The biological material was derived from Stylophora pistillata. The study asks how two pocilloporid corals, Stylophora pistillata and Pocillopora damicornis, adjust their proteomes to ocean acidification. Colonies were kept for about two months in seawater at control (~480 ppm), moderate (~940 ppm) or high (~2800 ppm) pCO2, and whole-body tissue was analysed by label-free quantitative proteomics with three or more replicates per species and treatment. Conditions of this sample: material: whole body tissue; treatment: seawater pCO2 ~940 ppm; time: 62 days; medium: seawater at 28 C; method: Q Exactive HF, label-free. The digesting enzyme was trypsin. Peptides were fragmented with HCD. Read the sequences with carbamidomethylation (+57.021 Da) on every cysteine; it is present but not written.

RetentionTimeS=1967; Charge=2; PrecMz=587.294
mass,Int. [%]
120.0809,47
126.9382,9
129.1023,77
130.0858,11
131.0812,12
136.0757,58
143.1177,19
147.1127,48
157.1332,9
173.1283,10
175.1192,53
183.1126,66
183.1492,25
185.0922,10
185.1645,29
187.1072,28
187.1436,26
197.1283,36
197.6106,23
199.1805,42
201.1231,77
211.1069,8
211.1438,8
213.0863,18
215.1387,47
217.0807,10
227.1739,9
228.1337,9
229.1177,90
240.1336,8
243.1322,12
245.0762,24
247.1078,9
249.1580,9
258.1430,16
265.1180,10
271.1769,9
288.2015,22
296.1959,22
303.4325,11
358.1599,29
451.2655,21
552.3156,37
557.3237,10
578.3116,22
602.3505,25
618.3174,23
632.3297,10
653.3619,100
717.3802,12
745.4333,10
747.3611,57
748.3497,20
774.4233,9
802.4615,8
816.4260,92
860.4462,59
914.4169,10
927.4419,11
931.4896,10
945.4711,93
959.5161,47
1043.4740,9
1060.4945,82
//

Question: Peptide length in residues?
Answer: The peptide is 9 residues long.

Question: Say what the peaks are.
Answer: y1 (175.1192), y2 (288.2015), y3 (451.2655), y4 (552.3156), y5 (653.3619), y6 (816.4260), y7 (945.4711), y8 (1060.4945), b2 (229.1177), b3 (358.1599), y2-NH3 (271.1769), y8-NH3 (1043.4740), b2-H2O (211.1069), a2 (201.1231), int DE-CO (217.0807), int DE (245.0762), int YT-H2O (247.1078), int YT (265.1180), immonium Y (136.0757)

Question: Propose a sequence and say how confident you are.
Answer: LDEYTTYLR - 0.99
Likely interfering peptide: LTVIENELSR [z=2] - b2 (215.1387), y5 (618.3174), y6 (747.3611), y7 (860.4462), y8 (959.5161)